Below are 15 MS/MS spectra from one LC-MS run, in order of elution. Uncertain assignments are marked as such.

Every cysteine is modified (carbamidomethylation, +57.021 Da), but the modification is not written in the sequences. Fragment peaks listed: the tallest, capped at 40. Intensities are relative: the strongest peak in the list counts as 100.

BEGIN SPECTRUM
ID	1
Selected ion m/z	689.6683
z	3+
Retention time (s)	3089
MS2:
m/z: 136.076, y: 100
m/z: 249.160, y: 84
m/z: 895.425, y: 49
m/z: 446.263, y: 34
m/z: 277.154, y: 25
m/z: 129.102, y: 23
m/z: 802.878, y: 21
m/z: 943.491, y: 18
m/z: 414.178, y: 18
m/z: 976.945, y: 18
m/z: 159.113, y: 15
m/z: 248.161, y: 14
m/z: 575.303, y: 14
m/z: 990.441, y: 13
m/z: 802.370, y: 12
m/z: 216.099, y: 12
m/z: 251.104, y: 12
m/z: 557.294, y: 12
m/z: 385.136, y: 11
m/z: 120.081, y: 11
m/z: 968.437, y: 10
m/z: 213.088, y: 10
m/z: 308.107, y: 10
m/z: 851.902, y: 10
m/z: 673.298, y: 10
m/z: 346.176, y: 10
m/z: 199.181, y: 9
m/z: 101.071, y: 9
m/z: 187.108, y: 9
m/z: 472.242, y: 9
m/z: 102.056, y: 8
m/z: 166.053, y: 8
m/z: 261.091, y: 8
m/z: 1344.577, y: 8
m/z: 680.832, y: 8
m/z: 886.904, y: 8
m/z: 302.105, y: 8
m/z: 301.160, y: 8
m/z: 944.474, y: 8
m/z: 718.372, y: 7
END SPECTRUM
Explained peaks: {"248.161": "y2 +TK", "446.263": "y4 +PT", "575.303": "y5 +E", "990.441": "y8 +NWD", "680.832": "y12++", "802.370": "y14++ +NE", "851.902": "y15++ +V", "895.425": "y16++ +S", "976.945": "y17++ +Y", "277.154": "b2 +IY", "129.102": "y1-H2O", "557.294": "y5-H2O", "673.298": "y6-NH3", "886.904": "y16-NH3++", "968.437": "y17-NH3++", "346.176": "b3-H2O", "249.160": "a2", "159.113": "SV-CO internal", "187.108": "SV internal", "251.104": "YS internal", "102.056": "immonium E", "136.076": "immonium Y", "802.878": "y14++ iso1"}
Putative peptide: IYSVNEGNAKNWDEPTTK isolated at M+1
Reliability: 99%
Close rivals: none
Molecular formula: C90H136N24O32
Bond coverage: 9 of 17
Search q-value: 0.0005
Taxon: Marchantia polymorpha

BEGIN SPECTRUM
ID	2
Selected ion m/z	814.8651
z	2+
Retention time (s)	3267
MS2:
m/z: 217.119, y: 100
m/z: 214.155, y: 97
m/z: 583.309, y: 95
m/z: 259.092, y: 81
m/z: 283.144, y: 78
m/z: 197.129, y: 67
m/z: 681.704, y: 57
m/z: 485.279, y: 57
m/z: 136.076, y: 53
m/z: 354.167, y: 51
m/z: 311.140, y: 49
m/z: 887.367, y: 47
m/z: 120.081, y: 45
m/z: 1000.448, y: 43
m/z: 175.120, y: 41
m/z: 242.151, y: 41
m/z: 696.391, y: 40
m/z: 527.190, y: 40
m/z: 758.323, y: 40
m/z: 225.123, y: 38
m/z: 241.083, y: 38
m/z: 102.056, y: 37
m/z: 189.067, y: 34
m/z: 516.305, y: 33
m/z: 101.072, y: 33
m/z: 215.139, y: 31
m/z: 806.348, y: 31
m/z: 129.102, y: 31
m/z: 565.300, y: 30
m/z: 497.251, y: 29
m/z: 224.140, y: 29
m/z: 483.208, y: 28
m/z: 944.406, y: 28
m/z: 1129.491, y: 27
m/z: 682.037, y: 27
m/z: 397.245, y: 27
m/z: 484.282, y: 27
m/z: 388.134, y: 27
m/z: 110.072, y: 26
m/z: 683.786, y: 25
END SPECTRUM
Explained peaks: {"497.251": "y5", "758.323": "y7 +NM(+15.99)", "887.367": "y8 +E", "1000.448": "y9 +I", "1129.491": "y10 +E", "242.151": "b2 +QL", "224.140": "b2-H2O", "225.123": "b2-NH3", "354.167": "b3-NH3", "483.208": "b4-NH3", "683.786": "b12-NH3++", "101.072": "a1", "214.155": "a2", "806.348": "prec-NH3++", "388.134": "EEE internal", "102.056": "immonium E", "110.072": "immonium H"}
Putative peptide: QLEEEIENM(+15.99)GGHLN
Reliability: 90%
Close rivals: none
Molecular formula: C66H105N19O27S
Bond coverage: 6 of 13
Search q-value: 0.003
Taxon: Marchantia polymorpha
Peptide ends: one end was not made by the enzyme

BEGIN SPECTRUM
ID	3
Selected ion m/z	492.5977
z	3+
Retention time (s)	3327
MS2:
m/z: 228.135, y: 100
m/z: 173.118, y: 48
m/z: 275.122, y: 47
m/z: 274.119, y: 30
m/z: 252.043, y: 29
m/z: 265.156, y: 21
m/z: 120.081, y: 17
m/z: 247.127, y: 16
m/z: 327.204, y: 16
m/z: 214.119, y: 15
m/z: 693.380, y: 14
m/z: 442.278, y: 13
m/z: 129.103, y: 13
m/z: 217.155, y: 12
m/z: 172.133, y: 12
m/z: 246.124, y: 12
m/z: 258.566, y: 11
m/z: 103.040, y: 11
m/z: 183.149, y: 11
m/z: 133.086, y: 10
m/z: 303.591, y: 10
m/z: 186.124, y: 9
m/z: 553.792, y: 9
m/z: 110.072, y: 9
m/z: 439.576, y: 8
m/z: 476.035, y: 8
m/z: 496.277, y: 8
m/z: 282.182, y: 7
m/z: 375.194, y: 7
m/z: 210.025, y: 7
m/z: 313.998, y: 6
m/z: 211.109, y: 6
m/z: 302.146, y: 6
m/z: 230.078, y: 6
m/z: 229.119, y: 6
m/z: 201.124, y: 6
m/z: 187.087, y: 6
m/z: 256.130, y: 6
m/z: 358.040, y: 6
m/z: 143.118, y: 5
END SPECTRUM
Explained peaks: {"173.118": "y3++ +GLR", "442.278": "y4 +P", "693.380": "y7 +GGH", "496.277": "y11++", "553.792": "y12++ +D", "439.576": "y14+++ +PL", "256.130": "b3 +TGP", "228.135": "a3", "230.078": "DGG internal", "110.072": "immonium H"}
Putative peptide: TGPLDGGALGGHPGLR isolated at M+1
Reliability: 80%
Close rivals: none

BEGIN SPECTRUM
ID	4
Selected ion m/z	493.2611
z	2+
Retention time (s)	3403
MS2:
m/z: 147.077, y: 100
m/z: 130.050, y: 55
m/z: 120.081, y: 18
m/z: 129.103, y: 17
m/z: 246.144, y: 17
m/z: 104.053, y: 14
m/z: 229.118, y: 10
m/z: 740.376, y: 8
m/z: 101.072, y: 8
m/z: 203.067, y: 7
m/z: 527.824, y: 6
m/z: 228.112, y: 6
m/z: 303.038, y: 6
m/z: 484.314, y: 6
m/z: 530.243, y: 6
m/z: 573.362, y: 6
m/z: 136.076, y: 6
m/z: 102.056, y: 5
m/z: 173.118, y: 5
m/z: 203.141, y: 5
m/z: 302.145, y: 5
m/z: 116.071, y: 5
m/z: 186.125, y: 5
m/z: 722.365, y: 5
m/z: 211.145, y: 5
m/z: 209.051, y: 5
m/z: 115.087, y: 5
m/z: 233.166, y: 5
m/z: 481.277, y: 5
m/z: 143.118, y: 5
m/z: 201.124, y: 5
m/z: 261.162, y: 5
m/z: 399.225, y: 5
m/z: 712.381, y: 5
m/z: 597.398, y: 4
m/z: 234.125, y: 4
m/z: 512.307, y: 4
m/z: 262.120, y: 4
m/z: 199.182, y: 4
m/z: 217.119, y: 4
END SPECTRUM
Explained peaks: {"147.077": "y1 +Q", "246.144": "y2 +V", "530.243": "b7", "740.376": "b9 +PL", "130.050": "y1-NH3", "229.118": "y2-NH3", "722.365": "b9-H2O", "129.103": "a2", "712.381": "a9", "211.145": "PL internal", "101.072": "immonium Q", "104.053": "immonium M"}
Putative peptide: VGMAGGGPLVQ
Reliability: 70%
Close rivals: none

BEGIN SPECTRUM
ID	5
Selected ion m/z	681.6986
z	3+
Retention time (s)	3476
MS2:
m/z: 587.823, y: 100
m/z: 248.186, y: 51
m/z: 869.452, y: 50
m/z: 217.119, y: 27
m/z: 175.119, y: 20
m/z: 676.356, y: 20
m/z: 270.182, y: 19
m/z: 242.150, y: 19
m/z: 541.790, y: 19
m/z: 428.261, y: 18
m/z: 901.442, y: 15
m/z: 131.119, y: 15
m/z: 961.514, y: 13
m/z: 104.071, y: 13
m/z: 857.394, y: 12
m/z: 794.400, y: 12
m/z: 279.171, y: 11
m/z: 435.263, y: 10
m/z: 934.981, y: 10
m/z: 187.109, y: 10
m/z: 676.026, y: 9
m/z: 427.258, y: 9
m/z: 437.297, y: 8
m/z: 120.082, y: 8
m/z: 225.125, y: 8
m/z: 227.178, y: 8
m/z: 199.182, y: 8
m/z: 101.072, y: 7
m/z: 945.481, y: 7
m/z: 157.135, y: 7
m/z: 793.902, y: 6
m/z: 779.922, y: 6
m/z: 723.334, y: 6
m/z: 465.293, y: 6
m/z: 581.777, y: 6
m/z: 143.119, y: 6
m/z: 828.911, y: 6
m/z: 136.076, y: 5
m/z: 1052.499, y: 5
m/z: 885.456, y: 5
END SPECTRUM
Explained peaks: {"175.119": "y1 +R", "961.514": "y8", "587.823": "y10++ +GR", "779.922": "y14++", "869.452": "b8", "541.790": "b10++ +GR", "828.911": "b15++", "885.456": "b16++ +L", "934.981": "b17++ +V", "676.026": "prec-NH3+++", "270.182": "AVV internal", "101.072": "immonium Q", "120.082": "immonium F", "676.356": "prec-NH3+++ iso1"}
Putative peptide: RAQEAVVN(+0.98)GRPFSENLVR
Reliability: 85%
Close rivals: none
Molecular formula: C87H143N29O28
Bond coverage: 6 of 17
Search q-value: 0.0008
Taxon: Marchantia polymorpha

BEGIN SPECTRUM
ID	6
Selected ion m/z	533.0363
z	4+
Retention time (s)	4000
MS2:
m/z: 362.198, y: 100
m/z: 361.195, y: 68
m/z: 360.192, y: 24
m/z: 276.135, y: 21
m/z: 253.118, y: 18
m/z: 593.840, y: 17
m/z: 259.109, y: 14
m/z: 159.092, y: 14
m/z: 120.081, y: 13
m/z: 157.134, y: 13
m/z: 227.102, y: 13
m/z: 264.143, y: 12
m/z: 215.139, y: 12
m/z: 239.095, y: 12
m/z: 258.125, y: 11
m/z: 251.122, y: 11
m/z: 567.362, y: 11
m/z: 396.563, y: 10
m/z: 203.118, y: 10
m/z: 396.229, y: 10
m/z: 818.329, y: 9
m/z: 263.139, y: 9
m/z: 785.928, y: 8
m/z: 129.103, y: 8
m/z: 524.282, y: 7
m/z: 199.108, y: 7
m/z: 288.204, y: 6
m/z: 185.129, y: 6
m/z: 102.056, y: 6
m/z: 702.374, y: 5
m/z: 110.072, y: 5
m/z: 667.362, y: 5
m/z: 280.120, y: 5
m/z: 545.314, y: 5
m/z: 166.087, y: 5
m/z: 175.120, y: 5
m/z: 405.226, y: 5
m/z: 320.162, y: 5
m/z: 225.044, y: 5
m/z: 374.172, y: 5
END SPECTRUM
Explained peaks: {"175.120": "y1 +R", "545.314": "y9++", "593.840": "y10++ +P", "396.229": "y10+++", "785.928": "y14++", "524.282": "y14+++", "185.129": "b2 +AL", "157.134": "a2", "102.056": "immonium E", "120.081": "immonium F", "396.563": "y10+++ iso1"}
Putative peptide: ALPEFPASEPGEKPVTFRR isolated at M+1
Reliability: 75%
Close rivals: none

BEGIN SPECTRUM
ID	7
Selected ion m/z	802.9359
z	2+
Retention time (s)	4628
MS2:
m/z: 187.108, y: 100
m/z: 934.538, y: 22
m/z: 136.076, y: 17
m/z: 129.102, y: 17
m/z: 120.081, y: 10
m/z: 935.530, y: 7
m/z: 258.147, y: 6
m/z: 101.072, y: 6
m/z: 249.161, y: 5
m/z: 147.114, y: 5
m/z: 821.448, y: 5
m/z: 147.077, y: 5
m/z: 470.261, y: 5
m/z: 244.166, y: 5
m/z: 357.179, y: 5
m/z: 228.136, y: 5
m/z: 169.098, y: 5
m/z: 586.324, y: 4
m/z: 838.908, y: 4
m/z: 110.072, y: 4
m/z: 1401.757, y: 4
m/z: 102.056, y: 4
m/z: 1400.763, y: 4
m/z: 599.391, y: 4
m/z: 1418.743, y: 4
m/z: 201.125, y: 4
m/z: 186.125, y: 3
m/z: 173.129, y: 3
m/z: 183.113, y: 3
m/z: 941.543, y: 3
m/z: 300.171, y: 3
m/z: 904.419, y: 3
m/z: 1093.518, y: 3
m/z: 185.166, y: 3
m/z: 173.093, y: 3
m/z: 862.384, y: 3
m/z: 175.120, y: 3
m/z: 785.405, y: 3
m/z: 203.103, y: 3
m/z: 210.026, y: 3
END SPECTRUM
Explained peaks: {"187.108": "y2 +PA", "258.147": "y3 +A", "228.136": "b3 +AGV", "357.179": "b4 +E", "470.261": "b5 +I", "821.448": "b8 +LTH", "934.538": "b9 +I", "1418.743": "b15", "169.098": "y2-H2O", "586.324": "b12-H2O++", "1400.763": "b15-H2O", "101.072": "a2", "102.056": "immonium E", "110.072": "immonium H", "1401.757": "b15-H2O iso1"}
Putative peptide: AGVEILTHIPASASAPA
Reliability: 90%
Close rivals: none
Molecular formula: C71H117N19O23
Bond coverage: 7 of 16
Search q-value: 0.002
Peptide ends: one end was not made by the enzyme

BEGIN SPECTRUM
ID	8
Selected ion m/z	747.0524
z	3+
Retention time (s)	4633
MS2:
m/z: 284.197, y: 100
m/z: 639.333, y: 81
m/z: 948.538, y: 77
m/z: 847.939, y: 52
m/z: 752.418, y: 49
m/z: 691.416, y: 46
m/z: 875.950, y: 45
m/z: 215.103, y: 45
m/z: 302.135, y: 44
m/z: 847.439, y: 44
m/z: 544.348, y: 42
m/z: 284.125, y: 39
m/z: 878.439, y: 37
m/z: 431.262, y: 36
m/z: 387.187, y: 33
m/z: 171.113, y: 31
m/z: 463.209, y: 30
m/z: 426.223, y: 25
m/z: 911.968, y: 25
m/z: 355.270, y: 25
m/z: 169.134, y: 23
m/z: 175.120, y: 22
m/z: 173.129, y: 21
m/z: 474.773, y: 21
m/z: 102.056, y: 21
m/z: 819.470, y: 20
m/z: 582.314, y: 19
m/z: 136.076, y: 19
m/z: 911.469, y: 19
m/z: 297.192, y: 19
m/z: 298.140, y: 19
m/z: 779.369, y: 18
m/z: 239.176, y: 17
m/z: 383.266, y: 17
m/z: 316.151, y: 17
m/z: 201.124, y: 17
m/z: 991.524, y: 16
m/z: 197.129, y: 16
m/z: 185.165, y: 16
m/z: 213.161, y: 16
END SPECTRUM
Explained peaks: {"175.120": "y1 +R", "426.223": "y4 +GGH", "582.314": "y6 +GV", "639.333": "y7 +G", "752.418": "y8 +L", "948.538": "y10 +PV", "474.773": "y10++", "847.439": "y17++", "875.950": "y18++ +G", "911.469": "y19++ +A", "215.103": "b2 +VD", "302.135": "b3 +S", "284.125": "b3-H2O", "169.134": "PV-CO internal", "171.113": "GL internal", "173.129": "SL-CO internal", "185.165": "VL-CO internal", "197.129": "PV internal", "201.124": "SL internal", "213.161": "VL internal", "298.140": "DSL-H2O internal", "316.151": "DSL internal", "387.187": "DSLA internal", "102.056": "immonium E", "136.076": "immonium Y", "847.939": "y17++ iso1", "911.968": "y19++ iso1"}
Putative peptide: VDSLAGPGLGYEEPVLGGVGGHR isolated at M+3
Reliability: 99%
Close rivals: none
Molecular formula: C98H154N28O32
Bond coverage: 11 of 22
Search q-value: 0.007

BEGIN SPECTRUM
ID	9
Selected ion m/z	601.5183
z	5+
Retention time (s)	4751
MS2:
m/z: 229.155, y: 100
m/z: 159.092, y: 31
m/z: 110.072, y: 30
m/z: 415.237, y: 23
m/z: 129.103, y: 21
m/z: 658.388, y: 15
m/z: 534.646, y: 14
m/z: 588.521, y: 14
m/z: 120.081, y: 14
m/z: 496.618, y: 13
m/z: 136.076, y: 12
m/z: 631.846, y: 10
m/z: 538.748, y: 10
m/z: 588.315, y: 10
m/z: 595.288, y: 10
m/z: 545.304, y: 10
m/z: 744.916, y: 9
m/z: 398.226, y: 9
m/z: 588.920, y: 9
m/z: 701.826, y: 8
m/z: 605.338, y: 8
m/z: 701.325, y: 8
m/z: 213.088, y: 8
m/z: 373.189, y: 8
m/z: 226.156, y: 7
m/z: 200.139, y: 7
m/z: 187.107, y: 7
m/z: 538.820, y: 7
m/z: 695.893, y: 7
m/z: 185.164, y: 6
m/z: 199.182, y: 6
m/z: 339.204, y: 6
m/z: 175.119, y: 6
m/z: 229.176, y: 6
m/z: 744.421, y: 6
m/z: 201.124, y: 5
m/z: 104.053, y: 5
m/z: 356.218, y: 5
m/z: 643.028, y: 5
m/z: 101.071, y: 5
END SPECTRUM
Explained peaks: {"175.119": "y1 +R", "545.304": "y4 +ELQ", "658.388": "y5 +L", "398.226": "y6++ +H", "538.820": "y9++ +LPA", "631.846": "y11++ +GE", "695.893": "y12++ +K", "744.421": "y13++ +P", "496.618": "y13+++", "538.748": "b9++", "595.288": "b10++ +L", "701.325": "b12++ +PD", "588.315": "prec-CH4SO^5", "356.218": "LEL internal", "101.071": "immonium Q", "104.053": "immonium M", "110.072": "immonium H", "701.826": "b12++ iso1", "744.916": "y13++ iso1"}
Putative peptide: MKDRPSVM(+15.99)DLPDLPKGELPAHLELQR isolated at M+2
Reliability: 55%
Close rivals: M(+15.99)KDRPSVMDLPDLPKGELPAHLELQR isolated at M+2 (confidence 35%)
These differ only in where the modification sits.

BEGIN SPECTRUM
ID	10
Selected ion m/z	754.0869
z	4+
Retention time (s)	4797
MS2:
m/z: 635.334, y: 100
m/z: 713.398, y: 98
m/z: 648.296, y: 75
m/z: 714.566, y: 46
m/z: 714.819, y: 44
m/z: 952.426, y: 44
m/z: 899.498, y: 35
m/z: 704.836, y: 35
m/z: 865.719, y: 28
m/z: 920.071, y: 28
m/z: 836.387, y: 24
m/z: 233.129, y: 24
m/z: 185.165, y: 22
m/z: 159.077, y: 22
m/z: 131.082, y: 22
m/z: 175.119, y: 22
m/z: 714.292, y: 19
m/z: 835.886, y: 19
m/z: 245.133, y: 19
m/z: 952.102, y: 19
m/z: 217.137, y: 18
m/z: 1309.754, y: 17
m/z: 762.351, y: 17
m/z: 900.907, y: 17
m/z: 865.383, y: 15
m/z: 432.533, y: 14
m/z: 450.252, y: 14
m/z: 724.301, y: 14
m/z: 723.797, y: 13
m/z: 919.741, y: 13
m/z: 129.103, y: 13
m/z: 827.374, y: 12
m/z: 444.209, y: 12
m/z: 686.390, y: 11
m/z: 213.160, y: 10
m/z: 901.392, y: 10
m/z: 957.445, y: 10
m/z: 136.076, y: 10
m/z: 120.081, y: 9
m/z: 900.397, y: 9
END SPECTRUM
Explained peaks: {"175.119": "y1 +R", "648.296": "y11++", "432.533": "y11+++", "704.836": "y12++ +I", "762.351": "y13++ +D", "835.886": "y14++ +F", "865.383": "y21+++", "919.741": "y22+++ +Y", "159.077": "b2 +AS", "957.445": "b16++", "827.374": "y14-NH3++", "131.082": "a2", "120.081": "immonium F", "136.076": "immonium Y", "836.387": "y14++ iso1", "865.719": "y21+++ iso1", "920.071": "y22+++ iso1"}
Putative peptide: ASPYDCYDKLEFDIPVGTRGDCYDR isolated at M+1
Reliability: 90%
Close rivals: none
Molecular formula: C130H190N34O45S2
Bond coverage: 9 of 24
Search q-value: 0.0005
Taxon: Marchantia polymorpha

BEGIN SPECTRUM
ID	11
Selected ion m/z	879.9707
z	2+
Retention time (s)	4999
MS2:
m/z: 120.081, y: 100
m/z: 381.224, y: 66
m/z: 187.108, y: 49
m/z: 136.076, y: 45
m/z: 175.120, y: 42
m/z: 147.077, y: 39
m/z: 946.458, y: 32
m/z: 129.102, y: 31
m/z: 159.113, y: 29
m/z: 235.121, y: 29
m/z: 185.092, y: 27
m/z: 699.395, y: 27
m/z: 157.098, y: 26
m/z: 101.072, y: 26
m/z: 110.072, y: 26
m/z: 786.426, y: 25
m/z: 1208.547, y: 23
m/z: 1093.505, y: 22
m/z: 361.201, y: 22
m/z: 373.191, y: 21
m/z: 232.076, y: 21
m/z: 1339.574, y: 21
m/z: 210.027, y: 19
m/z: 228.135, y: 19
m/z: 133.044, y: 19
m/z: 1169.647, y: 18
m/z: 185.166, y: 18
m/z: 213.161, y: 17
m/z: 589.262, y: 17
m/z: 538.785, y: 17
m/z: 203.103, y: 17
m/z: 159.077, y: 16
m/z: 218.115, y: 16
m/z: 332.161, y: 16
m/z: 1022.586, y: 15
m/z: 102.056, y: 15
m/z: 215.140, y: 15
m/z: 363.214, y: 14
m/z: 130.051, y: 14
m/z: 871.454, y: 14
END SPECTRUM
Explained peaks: {"381.224": "y3 +PHK", "185.092": "b2 +SP", "332.161": "b3 +F", "589.262": "b5 +QE", "129.102": "y1-H2O", "363.214": "y3-H2O", "157.098": "a2", "101.072": "immonium Q", "102.056": "immonium E", "110.072": "immonium H", "120.081": "immonium F"}
Putative peptide: SPFQEFTDLLAKPHK isolated at M+1
Reliability: 70%
Close rivals: none

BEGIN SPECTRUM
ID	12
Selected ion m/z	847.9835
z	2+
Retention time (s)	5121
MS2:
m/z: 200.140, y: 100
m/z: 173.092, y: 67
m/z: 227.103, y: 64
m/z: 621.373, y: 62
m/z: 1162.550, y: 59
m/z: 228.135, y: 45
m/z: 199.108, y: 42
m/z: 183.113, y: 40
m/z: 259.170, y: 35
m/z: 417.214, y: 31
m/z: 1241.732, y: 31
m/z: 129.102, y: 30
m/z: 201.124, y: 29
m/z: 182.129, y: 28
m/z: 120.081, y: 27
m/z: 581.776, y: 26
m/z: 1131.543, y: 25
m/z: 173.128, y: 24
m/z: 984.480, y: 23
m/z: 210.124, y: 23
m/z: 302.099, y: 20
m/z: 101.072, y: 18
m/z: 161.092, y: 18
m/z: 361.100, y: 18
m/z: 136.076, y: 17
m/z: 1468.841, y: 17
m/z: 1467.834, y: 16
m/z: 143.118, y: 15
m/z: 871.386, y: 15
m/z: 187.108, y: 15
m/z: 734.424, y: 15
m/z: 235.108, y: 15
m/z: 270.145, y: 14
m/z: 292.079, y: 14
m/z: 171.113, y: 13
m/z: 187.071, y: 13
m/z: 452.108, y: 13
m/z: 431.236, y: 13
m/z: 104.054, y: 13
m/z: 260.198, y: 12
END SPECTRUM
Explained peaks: {"260.198": "y2 +LK", "1241.732": "y11", "621.373": "y11++", "1467.834": "y13 +PE", "734.424": "y13++", "228.135": "b2 +QV", "129.102": "y1-H2O", "210.124": "b2-H2O", "101.072": "a1", "200.140": "a2", "1468.841": "y13 iso1"}
Putative peptide: QVPEPTVDETILILK
Reliability: 50%
Close rivals: none

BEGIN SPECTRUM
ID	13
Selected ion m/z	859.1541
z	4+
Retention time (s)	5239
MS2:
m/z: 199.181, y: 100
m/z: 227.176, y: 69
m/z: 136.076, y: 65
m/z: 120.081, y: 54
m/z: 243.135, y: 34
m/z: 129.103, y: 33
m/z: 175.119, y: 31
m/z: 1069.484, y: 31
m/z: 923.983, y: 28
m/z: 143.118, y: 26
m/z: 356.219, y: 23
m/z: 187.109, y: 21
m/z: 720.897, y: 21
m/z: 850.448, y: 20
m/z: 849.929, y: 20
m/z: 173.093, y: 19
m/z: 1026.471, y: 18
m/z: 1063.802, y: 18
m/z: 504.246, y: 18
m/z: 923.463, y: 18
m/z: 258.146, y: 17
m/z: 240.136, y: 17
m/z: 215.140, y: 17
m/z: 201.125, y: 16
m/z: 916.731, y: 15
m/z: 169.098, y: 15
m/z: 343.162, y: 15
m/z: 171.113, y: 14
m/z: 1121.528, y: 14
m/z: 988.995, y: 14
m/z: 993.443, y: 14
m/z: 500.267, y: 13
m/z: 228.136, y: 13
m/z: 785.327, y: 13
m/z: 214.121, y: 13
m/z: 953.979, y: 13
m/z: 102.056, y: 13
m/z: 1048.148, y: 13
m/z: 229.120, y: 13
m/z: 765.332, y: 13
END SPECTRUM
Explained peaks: {"175.119": "y1 +R", "785.327": "y7", "993.443": "y27+++", "1026.471": "y28+++ +V", "1069.484": "y29+++ +E", "227.176": "b2 +IL", "356.219": "b3 +E", "199.181": "a2", "343.162": "EVN internal", "102.056": "immonium E", "120.081": "immonium F"}
Putative peptide: ILEVNVEGEDKFASTAAELCDKLDGM(+15.99)GFSDR isolated at M+1
Reliability: 55%
Close rivals: none

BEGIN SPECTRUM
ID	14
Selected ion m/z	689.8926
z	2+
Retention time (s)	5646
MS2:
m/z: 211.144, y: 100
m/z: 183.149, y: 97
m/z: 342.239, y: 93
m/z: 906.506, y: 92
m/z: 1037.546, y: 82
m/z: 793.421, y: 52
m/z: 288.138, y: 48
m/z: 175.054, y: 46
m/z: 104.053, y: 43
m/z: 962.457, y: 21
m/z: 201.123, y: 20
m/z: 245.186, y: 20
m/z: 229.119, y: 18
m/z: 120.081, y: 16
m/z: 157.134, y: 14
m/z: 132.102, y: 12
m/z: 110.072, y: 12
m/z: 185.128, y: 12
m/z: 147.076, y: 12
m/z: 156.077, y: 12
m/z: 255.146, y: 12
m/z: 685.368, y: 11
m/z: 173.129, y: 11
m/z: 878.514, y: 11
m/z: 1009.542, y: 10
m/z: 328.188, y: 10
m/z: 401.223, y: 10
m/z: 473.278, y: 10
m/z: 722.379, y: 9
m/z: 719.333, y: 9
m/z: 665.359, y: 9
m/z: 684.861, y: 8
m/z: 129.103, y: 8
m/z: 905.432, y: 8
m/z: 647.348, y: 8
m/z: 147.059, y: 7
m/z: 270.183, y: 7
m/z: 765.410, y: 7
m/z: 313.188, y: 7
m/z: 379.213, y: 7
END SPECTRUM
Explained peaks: {"132.102": "y1 +L", "245.186": "y2 +L", "342.239": "y3 +P", "473.278": "y4 +M", "229.119": "b2 +DL", "328.188": "b3 +V", "665.359": "b6 +LSH", "722.379": "b7 +G", "793.421": "b8 +A", "906.506": "b9 +L", "1037.546": "b10 +M", "647.348": "b6-H2O", "201.123": "a2", "878.514": "a9", "157.134": "AL-CO internal", "183.149": "PL-CO internal", "185.128": "AL internal", "211.144": "PL internal", "104.053": "immonium M", "110.072": "immonium H"}
Putative peptide: DLVLSHGALMPLL
Reliability: 99%
Close rivals: none
Molecular formula: C63H107N15O17S
Bond coverage: 9 of 12
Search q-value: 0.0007
Taxon: Marchantia polymorpha
Peptide ends: one end was not made by the enzyme

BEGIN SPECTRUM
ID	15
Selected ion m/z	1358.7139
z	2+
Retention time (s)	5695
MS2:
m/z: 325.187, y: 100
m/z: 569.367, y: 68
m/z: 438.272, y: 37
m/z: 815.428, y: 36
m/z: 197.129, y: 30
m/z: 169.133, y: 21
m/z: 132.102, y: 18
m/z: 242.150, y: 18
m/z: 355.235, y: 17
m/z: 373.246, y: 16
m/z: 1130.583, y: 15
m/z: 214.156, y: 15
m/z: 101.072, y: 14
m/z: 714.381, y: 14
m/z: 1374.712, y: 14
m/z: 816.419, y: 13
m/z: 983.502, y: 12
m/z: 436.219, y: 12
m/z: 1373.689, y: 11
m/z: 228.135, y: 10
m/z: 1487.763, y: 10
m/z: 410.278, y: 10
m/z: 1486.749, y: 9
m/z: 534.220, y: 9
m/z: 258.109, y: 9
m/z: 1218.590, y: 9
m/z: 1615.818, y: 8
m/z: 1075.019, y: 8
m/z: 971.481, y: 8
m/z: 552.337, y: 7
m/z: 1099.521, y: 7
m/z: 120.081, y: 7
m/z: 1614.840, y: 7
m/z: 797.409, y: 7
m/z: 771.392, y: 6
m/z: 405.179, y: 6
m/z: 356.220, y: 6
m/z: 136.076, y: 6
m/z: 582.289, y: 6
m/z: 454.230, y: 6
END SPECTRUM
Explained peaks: {"132.102": "y1 +L", "373.246": "y3 +QI", "569.367": "y5 +PV", "714.381": "b6", "815.428": "b7 +T", "1130.583": "b10 +PAF", "1373.689": "b13 +SGV", "1614.840": "b15 +LQ", "355.235": "y3-H2O", "356.220": "y3-NH3", "552.337": "y5-NH3", "797.409": "b7-H2O", "325.187": "PVQ internal", "405.179": "QFE internal", "438.272": "PVQI internal", "454.230": "QEPV internal", "534.220": "FEQE internal", "101.072": "immonium Q", "120.081": "immonium F"}
Putative peptide: EVVRTETPAFSGVLQFEQEPVQIL
Reliability: 90%
Close rivals: none
Molecular formula: C123H194N30O39
Bond coverage: 8 of 23
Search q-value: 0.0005
Peptide ends: one end was not made by the enzyme

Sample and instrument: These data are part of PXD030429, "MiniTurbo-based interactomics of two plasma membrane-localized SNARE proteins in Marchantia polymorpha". This sample is of Marchantia polymorpha origin. Peptides were generated by digestion with trypsin. Setup: Q Exactive, HCD.